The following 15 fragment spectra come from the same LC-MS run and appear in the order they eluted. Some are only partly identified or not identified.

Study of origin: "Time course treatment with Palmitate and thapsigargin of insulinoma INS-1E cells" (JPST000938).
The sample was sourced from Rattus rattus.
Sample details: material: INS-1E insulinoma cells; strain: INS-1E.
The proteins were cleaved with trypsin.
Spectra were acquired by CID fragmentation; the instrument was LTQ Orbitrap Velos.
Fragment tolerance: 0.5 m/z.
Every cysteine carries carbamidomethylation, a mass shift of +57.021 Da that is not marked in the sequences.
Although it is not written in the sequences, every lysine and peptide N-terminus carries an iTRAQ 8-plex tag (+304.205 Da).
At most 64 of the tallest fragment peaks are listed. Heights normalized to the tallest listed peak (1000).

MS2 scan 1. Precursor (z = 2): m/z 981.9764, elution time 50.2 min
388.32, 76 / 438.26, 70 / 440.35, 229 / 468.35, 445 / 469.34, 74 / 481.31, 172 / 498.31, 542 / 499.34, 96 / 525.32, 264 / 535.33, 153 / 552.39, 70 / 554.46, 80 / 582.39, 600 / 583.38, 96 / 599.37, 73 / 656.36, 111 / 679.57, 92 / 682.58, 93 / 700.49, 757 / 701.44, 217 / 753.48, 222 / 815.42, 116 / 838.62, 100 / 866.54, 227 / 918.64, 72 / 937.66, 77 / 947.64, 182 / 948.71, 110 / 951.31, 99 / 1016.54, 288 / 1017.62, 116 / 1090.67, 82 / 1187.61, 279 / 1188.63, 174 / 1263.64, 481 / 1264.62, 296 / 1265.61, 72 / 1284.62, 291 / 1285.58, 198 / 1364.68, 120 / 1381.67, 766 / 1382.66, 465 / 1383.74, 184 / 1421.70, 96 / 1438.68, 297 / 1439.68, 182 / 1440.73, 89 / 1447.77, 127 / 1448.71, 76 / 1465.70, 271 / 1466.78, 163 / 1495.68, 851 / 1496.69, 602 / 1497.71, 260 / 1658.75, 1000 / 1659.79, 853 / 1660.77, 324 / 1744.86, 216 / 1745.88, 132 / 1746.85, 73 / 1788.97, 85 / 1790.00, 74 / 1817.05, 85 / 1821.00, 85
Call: YGGPPPGW[Dioxidation]DTTPPER
Confidence: 0.90
Modified residues: dioxidation on W8
Precursor neutral mass: 1961.938 Da
Fragment annotation:
498.31,y4+
599.37,y5+
700.49,y6+
815.42,y7+
1090.67,y9+
1187.61,y10+
1284.62,y11+
1381.67,y12+
1438.68,y13+
1495.68,y14+
468.35,b1+
525.32,b2+
582.39,b3+
679.57,b4+
1263.64,b9+
1364.68,b10+
1465.70,b11+
1788.97,b14+
481.31,y4-NH3+
1016.54,y8-NH3+
1421.70,y13-NH3+
1447.77,b11-H2O+
440.35,a1+
554.46,a3+
469.34,b1+ isotope
499.34,y4+ isotope
583.38,b3+ isotope
701.44,y6+ isotope
1017.62,y8-NH3+ isotope
1188.63,y10+ isotope
1264.62,b9+ isotope
1285.58,y11+ isotope
1382.66,y12+ isotope
1439.68,y13+ isotope
1466.78,b11+ isotope
1496.69,y14+ isotope
1790.00,b14+ isotope

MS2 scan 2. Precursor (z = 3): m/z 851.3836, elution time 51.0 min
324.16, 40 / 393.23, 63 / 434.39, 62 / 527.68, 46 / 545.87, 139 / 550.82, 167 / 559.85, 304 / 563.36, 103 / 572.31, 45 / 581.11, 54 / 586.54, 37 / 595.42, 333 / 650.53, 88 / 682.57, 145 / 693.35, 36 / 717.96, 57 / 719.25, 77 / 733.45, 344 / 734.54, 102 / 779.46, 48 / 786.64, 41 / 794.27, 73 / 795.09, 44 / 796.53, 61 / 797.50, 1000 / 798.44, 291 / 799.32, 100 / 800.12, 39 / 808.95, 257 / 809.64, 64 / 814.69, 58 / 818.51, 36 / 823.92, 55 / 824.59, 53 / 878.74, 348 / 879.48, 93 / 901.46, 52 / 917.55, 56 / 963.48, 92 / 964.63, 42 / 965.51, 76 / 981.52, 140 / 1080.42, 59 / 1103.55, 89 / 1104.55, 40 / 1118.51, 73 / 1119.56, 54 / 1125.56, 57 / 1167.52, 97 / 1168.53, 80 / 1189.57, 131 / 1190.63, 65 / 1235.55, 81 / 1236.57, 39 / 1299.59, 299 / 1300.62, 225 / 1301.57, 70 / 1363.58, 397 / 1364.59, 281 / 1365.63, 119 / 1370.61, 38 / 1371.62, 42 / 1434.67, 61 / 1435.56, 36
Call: EM[Oxidation]TDPSHAPVSDMVM[Dioxidation]FSYR
Confidence: 0.45
Alternatives: EM[Oxidation]TDPSHAPVSDM[Dioxidation]VMFSYR (0.40)
Too few site-determining ions to place the modification firmly.
Precursor neutral mass: 2551.129 Da
Fragment annotation for the leading candidate:
572.31,y4+
965.51,y7+
1080.42,y8+
1167.52,y9+
1363.58,y11+
682.57,y11++
1434.67,y12+
717.96,y12++
786.64,y13++
878.74,y15++
434.39,b1+
797.50,b4+
981.52,b6+
1118.51,b7+
559.85,b7++
595.42,b8++
693.35,b10++
563.36,b2-H2O+
779.46,b4-H2O+
963.48,b6-H2O+
550.82,b7-H2O++
1189.57,b8+ or b18++
798.44,b4+ isotope
964.63,b6-H2O+ isotope
1119.56,b7+ isotope
1168.53,y9+ isotope
1364.59,y11+ isotope
1435.56,y12+ isotope

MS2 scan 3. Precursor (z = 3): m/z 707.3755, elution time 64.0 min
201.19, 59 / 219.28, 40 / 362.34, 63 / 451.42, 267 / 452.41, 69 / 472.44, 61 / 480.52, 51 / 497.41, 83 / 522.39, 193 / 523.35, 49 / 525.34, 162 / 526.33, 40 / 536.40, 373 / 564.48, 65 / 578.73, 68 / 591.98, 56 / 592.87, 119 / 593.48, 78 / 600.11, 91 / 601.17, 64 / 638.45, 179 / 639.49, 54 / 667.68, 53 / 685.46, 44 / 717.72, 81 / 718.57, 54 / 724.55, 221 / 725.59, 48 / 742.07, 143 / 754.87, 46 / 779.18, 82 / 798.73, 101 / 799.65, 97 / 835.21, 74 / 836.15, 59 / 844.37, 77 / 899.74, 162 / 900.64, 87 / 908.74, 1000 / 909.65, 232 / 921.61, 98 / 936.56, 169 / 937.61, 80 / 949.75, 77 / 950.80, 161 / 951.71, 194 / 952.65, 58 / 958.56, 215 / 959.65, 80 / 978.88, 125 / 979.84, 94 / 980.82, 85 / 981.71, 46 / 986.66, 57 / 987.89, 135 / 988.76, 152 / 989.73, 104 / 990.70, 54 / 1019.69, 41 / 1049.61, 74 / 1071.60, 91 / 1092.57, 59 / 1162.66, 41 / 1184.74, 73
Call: no confident match
Precursor neutral mass: 2119.105 Da

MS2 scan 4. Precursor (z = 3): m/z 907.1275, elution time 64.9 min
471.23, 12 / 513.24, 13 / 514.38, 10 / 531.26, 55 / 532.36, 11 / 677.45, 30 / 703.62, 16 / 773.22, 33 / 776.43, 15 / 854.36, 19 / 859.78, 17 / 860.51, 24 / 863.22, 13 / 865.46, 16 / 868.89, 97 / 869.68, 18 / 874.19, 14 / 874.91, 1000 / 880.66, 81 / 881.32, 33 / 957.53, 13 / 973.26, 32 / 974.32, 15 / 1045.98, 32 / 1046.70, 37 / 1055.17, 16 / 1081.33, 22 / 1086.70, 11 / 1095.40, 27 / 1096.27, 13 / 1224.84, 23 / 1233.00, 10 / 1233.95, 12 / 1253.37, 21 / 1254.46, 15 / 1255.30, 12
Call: RFS[Phospho]VTAEGGLTLEQVTDARER
Confidence: 0.80
Precursor neutral mass: 2718.361 Da
Fragment annotation:
531.26,y4+
773.22,y14++
973.26,y18++
1095.40,b17++
677.45,b3-H3PO4+
1045.98,b17-H3PO4++
874.91,p-H3PO4+++
532.36,y4+ isotope

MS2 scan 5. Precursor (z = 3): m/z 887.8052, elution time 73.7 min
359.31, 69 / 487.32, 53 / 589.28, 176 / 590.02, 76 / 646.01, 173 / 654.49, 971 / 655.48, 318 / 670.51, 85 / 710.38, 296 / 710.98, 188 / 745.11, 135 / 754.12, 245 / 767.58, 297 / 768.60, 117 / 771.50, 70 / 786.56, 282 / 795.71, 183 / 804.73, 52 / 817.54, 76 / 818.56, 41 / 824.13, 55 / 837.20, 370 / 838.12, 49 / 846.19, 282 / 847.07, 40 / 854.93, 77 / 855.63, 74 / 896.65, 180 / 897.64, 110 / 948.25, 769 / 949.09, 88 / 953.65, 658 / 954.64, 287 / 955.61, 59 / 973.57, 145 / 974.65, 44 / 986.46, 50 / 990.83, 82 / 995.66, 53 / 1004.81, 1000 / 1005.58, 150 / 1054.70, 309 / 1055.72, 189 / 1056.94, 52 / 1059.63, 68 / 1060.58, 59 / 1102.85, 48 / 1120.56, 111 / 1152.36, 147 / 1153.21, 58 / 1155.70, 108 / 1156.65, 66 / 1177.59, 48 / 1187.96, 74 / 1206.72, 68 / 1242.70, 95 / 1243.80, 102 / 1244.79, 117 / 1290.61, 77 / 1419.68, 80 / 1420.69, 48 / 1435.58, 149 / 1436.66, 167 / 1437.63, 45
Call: SHELSDFGLESTTGEIPVVAIR
Confidence: 0.99
Modified residues: only the fixed ones
Precursor neutral mass: 2660.394 Da
Fragment annotation:
359.31,y3+
654.49,y6+
767.58,y7+
896.65,y8+
953.65,y9+
1054.70,y10+
1155.70,y11+
1242.70,y12+
973.57,b6+
487.32,b6++
1120.56,b7+
1177.59,b8+
589.28,b8++
1290.61,b9+
646.01,b9++
1419.68,b10+
710.38,b10++
754.12,b11++
804.73,b12++
854.93,b13++
948.25,b15++
1004.81,b16++
1102.85,b18++
1152.36,b19++
1187.96,b20++
745.11,b11-H2O++
795.71,b12-H2O++
846.19,b13-H2O++
995.66,b16-H2O++
655.48,y6+ isotope
768.60,y7+ isotope
897.64,y8+ isotope
954.64,y9+ isotope
974.65,b6+ isotope
1055.72,y10+ isotope
1156.65,y11+ isotope
1420.69,b10+ isotope

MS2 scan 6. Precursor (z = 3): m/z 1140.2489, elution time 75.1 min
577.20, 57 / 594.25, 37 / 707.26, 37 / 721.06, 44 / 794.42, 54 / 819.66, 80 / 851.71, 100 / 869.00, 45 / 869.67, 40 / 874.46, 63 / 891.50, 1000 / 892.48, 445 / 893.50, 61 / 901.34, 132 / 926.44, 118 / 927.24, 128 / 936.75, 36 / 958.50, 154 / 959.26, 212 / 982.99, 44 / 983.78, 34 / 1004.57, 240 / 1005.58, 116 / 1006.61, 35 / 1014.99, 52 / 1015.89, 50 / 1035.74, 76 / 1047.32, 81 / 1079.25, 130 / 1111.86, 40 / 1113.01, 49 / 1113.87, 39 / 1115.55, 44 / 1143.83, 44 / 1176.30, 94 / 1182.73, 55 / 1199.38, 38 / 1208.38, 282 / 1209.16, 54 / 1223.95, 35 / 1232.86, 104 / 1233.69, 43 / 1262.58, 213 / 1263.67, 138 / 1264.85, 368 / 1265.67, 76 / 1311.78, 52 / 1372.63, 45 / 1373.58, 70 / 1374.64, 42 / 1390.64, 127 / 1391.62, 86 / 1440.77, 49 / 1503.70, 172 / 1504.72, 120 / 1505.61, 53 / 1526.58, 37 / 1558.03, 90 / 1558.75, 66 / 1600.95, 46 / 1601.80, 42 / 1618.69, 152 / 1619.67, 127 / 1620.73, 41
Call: AQKVFEEM[Oxidation]NVDLQEELPSLW[Dioxidation]NSR
Confidence: 0.85
Modified residues: oxidation on M8 and dioxidation on W20
Precursor neutral mass: 3417.725 Da
Fragment annotation:
594.25,y4+
707.26,y5+
891.50,y7+
1004.57,y8+
1262.58,y10+
1390.64,y11+
1503.70,y12+
1618.69,y13+
1035.74,b4+
1182.73,b5+
1311.78,b6+
1440.77,b7+
721.06,b7++
851.71,b9++
901.34,b10++
958.50,b11++
1014.99,b12++
1079.25,b13++
1208.38,b15++
1264.85,b16++
577.20,y4-NH3+
874.46,y7-NH3+
1115.55,y9-H2O+
1372.63,y11-H2O+
1373.58,y11-NH3+
892.48,y7+ isotope
1005.58,y8+ isotope
1263.67,y10+ isotope
1374.64,y11-NH3+ isotope
1391.62,y11+ isotope
1504.72,y12+ isotope
1619.67,y13+ isotope

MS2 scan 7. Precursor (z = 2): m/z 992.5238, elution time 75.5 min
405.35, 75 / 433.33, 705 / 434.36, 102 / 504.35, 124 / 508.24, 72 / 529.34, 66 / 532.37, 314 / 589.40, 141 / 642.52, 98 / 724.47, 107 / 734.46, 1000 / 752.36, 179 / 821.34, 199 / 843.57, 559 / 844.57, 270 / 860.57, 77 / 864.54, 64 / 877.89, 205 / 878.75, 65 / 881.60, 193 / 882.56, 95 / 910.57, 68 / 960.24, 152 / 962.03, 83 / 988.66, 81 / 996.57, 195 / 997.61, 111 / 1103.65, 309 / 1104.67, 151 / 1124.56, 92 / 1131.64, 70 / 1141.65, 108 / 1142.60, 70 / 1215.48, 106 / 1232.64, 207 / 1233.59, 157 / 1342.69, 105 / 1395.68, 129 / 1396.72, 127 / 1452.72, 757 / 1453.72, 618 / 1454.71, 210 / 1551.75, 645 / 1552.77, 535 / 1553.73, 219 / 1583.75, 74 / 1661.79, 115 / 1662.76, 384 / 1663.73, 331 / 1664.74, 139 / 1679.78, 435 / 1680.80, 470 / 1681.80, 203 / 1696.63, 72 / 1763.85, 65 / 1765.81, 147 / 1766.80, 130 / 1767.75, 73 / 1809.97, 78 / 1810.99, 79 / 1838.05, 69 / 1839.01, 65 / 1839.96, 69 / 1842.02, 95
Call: QVGYEDQW[Dioxidation]LQLLR
Confidence: 0.90
Modified residues: dioxidation on W8
Precursor neutral mass: 1983.033 Da
Fragment annotation:
529.34,y4+
642.52,y5+
860.57,y6+
988.66,y7+
1103.65,y8+
1232.64,y9+
1395.68,y10+
1452.72,y11+
1551.75,y12+
433.33,b1+
532.37,b2+
589.40,b3+
752.36,b4+
881.60,b5+
996.57,b6+
1124.56,b7+
1342.69,b8+
1583.75,b10+
1809.97,b12+
734.46,b4-H2O+
864.54,b5-NH3+
405.35,a1+
504.35,a2+
724.47,a4+
434.36,b1+ isotope
882.56,b5+ isotope
997.61,b6+ isotope
1104.67,y8+ isotope
1233.59,y9+ isotope
1396.72,y10+ isotope
1453.72,y11+ isotope
1552.77,y12+ isotope
1810.99,b12+ isotope

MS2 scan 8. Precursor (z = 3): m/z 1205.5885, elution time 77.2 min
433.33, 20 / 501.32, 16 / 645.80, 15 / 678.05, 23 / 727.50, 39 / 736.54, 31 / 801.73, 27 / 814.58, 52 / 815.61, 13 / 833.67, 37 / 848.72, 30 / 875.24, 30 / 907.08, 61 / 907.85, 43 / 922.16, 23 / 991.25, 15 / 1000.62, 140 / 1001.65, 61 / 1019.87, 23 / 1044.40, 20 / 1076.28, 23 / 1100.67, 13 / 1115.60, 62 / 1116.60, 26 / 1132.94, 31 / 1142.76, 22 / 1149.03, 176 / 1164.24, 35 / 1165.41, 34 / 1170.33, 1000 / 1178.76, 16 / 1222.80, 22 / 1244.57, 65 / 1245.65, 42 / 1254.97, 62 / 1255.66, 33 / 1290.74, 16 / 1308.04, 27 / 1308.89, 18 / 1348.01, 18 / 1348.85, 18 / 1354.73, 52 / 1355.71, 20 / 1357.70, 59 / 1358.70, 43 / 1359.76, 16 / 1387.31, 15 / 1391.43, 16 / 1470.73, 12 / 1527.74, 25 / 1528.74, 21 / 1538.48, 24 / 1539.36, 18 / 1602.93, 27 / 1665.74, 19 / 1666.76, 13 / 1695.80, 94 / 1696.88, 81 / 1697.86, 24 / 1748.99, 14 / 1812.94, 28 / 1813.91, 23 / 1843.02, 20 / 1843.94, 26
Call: unknown
Precursor neutral mass: 3613.744 Da

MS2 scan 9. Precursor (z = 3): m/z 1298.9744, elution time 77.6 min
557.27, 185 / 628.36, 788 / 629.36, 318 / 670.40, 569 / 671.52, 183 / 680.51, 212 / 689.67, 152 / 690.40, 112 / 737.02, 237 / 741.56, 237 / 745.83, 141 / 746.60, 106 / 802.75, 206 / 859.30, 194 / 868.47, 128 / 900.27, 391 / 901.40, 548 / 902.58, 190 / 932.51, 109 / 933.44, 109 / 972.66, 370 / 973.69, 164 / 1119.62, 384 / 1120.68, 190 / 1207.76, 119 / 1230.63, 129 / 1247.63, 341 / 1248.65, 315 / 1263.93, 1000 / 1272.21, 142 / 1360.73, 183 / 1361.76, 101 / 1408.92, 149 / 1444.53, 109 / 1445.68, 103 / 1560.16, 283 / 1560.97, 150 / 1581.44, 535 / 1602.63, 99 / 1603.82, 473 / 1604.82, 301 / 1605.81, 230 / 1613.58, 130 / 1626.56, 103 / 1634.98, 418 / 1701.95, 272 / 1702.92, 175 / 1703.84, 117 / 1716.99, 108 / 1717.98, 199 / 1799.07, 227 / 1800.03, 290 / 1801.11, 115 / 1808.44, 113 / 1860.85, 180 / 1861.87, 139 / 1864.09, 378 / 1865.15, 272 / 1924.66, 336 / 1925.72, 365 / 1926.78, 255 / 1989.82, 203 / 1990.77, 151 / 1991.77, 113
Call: DHLPPPGEETLILM[Dioxidation]CGPPPM[Oxidation]IQFACLPNLER
Confidence: 0.65
Alternatives: DHLPPPGEETLILM[Dioxidation]CGPPP[Oxidation]MIQFACLPNLER (0.20)
Too few site-determining ions to place the modification firmly.
Precursor neutral mass: 3893.901 Da
Fragment annotation for the leading candidate:
628.36,y5+
741.56,y6+
901.40,y7+
972.66,y8+
1119.62,y9+
1247.63,y10+
1360.73,y11+
1701.95,y14+
1799.07,y15+
900.27,y15++
1613.58,y28++
557.27,b2+
670.40,b3+
689.67,b10++
745.83,b11++
1603.82,b12+
1716.99,b13+
859.30,b13++
1860.85,b30++
1230.63,y10-NH3+
629.36,y5+ isotope
671.52,b3+ isotope
902.58,y7+ isotope
973.69,y8+ isotope
1120.68,y9+ isotope
1248.65,y10+ isotope
1361.76,y11+ isotope
1702.92,y14+ isotope
1800.03,y15+ isotope

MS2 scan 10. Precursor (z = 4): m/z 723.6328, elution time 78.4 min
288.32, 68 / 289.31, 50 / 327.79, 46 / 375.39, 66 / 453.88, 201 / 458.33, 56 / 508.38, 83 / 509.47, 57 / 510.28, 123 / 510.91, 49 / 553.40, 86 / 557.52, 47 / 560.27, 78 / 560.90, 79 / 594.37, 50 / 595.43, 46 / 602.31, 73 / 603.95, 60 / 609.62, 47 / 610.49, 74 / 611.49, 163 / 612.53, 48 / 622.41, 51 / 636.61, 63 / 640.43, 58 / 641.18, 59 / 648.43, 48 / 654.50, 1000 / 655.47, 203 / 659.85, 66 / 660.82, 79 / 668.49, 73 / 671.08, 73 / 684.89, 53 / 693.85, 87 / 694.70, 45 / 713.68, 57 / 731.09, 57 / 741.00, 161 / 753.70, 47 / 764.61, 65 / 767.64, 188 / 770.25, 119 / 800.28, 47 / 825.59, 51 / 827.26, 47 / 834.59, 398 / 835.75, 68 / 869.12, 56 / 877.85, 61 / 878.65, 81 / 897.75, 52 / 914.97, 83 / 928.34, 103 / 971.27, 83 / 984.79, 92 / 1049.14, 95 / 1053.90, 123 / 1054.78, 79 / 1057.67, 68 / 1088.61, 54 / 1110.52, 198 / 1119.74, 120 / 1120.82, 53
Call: TFSHELSDFGLESTT[Dehydrated]GEIPVVAIR
Confidence: 0.25
Alternatives: TFSHELSDFGLEST[Dehydrated]TGEIPVVAIR (0.25); TFSHELSDFGLESTTGE[Dehydrated]IPVVAIR (0.25); TFSHELSDFGLES[Dehydrated]TTGEIPVVAIR (0.05)
Too few site-determining ions to place the modification firmly.
Precursor neutral mass: 2890.502 Da
Fragment annotation for the leading candidate:
288.32,y2+
458.33,y4+
557.52,y5+
654.50,y6+
767.64,y7+
553.40,b2+
640.43,b3+
453.88,b5++
510.28,b6++
611.49,b8++
770.25,b11++
834.59,b12++
984.79,y19-H2O++
1049.14,y20-H2O++
622.41,b3-H2O+
1088.61,b7-H2O+
1110.52,b18-H2O++
928.34,b14++ or y18-H2O++
1119.74,b18++ or y11-H2O+
655.47,y6+ isotope

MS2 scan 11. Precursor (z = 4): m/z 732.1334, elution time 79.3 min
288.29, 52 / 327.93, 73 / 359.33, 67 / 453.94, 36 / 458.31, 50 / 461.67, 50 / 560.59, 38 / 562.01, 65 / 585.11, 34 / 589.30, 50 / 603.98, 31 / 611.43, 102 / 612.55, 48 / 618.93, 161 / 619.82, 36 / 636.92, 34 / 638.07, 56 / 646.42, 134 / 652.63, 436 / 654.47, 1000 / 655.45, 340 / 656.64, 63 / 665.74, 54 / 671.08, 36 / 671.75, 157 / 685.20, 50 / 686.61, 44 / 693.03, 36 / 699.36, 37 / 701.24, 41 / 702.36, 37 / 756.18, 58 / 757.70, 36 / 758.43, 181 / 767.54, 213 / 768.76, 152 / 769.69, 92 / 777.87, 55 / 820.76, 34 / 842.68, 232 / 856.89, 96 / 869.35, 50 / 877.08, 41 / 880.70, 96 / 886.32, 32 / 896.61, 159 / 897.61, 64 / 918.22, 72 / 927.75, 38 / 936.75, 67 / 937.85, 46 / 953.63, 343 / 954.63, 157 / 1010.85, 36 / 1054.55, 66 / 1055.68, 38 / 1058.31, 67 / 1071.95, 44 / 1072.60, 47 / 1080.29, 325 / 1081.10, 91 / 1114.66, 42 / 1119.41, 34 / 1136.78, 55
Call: not identified
Precursor neutral mass: 2924.504 Da

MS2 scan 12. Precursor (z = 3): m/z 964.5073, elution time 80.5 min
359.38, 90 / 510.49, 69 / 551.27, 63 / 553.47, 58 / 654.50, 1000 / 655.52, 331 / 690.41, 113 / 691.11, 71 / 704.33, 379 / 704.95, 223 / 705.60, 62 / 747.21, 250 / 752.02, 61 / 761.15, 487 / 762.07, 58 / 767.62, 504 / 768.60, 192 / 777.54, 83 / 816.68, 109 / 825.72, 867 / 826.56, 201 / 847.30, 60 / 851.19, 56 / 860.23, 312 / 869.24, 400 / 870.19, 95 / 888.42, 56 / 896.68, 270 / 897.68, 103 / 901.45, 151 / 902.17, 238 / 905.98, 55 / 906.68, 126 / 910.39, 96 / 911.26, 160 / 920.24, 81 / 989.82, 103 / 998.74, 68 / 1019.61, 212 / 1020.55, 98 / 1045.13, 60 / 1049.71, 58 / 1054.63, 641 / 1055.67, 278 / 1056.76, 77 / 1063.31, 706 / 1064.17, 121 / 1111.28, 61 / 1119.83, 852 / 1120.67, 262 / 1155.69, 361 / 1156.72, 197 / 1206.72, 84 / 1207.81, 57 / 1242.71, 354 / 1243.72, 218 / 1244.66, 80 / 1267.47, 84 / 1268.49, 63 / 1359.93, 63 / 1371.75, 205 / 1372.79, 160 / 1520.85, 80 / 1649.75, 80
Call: TFSHELSD[Dehydrated]FGLESTTGEIPVVAIR
Confidence: 0.45
Alternatives: TFSHELS[Dehydrated]DFGLESTTGEIPVVAIR (0.35)
Too few site-determining ions to place the modification firmly.
Precursor neutral mass: 2890.500 Da
Fragment annotation for the leading candidate:
359.38,y3+
654.50,y6+
767.62,y7+
896.68,y8+
1054.63,y10+
1155.69,y11+
1242.71,y12+
1371.75,y13+
553.47,b2+
777.54,b4+
1019.61,b6+
510.49,b6++
704.33,b10++
1520.85,b11+
761.15,b11++
1649.75,b12+
825.72,b12++
869.24,b13++
998.74,b16++
1063.31,b17++
1119.83,b18++
1267.47,b21++
888.42,b5-H2O+
816.68,b12-H2O++
860.23,b13-H2O++
910.39,b14-H2O++
655.52,y6+ isotope
768.60,y7+ isotope
897.68,y8+ isotope
1020.55,b6+ isotope
1055.67,y10+ isotope
1156.72,y11+ isotope
1372.79,y13+ isotope

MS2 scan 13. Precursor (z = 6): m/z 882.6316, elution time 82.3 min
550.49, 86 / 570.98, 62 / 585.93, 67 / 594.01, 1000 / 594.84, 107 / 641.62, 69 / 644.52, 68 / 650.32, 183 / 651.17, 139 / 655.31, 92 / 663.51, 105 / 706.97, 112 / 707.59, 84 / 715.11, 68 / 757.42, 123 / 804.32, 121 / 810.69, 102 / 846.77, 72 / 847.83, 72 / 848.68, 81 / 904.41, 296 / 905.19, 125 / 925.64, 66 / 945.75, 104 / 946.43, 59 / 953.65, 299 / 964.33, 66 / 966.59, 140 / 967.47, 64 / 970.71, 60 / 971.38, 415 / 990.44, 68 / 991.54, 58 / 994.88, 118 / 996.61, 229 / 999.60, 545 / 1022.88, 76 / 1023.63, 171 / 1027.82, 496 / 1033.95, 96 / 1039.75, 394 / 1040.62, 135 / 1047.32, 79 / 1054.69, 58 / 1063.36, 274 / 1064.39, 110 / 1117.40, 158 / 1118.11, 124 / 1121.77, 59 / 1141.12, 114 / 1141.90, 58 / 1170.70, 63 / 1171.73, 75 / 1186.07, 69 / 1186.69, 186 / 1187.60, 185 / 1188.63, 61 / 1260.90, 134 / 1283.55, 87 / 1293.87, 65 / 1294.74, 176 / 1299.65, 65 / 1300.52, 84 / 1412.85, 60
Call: SGTIFDNFLITNDEAYAEEFGNETWGVTKAAEKQM[Oxidation]K selected as M+3
Confidence: 0.60
Alternatives: SGTIFDNFLITNDEAYAEEFGNETW[Oxidation]GVTKAAEKQMK selected as M+3 (0.20)
Too few site-determining ions to place the modification firmly.
Precursor neutral mass: 5289.746 Da (M+3 peak)
Fragment annotation for the leading candidate:
644.52,y5++
550.49,b3+
663.51,b4+
925.64,b6+
1039.75,b7+
1186.69,b8+
594.01,b8++
1299.65,b9+
1040.62,b7+ isotope

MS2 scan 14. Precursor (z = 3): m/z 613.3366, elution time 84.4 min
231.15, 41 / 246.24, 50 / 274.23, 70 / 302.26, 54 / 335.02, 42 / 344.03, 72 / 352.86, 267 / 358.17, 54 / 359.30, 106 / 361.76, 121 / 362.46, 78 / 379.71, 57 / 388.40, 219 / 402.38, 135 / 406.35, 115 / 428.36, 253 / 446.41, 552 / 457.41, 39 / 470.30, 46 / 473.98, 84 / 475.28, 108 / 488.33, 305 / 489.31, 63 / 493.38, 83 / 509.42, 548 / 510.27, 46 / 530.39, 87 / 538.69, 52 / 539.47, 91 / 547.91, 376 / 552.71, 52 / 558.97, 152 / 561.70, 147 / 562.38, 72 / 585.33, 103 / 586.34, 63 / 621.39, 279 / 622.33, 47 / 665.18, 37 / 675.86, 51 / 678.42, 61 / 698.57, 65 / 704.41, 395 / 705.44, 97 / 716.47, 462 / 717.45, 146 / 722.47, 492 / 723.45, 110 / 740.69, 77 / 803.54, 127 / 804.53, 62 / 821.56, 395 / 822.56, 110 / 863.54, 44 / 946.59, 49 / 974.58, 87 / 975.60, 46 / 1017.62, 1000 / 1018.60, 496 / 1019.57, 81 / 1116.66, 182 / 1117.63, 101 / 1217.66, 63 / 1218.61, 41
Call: TSQTVAT[Dehydrated]FLDELAR
Confidence: 0.90
Modified residues: dehydration on T7
Precursor neutral mass: 1836.988 Da
Fragment annotation:
246.24,y2+
359.30,y3+
488.33,y4+
302.26,y5++
716.47,y6+
863.54,y7+
946.59,y8+
473.98,y8++
1017.62,y9+
509.42,y9++
1116.66,y10+
558.97,y10++
406.35,b1+
493.38,b2+
621.39,b3+
722.47,b4+
361.76,b4++
821.56,b5+
561.70,b8++
675.86,b10++
740.69,b11++
470.30,y4-H2O+
585.33,y5-H2O+
475.28,b2-H2O+
704.41,b4-H2O+
803.54,b5-H2O+
489.31,y4+ isotope
622.33,b3+ isotope
717.45,y6+ isotope
723.45,b4+ isotope
822.56,b5+ isotope
1018.60,y9+ isotope
1117.63,y10+ isotope

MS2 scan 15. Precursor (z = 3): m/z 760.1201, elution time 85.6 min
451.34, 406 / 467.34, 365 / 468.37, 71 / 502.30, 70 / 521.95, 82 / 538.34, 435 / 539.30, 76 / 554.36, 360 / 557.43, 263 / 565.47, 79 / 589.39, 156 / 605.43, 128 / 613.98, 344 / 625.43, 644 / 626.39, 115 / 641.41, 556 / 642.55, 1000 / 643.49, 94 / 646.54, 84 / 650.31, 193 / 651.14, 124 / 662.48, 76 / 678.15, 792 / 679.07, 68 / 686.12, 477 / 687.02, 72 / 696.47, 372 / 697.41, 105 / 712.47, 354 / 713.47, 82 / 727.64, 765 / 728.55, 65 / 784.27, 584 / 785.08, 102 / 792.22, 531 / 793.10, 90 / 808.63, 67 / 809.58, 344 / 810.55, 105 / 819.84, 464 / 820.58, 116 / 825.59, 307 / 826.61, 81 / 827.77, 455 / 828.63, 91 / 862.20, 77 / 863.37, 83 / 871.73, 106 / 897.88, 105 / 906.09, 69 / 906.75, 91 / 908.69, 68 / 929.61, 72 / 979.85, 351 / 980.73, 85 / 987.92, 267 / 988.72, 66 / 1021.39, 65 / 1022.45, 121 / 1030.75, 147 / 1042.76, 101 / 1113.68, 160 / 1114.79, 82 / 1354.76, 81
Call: not identified
Precursor neutral mass: 2277.338 Da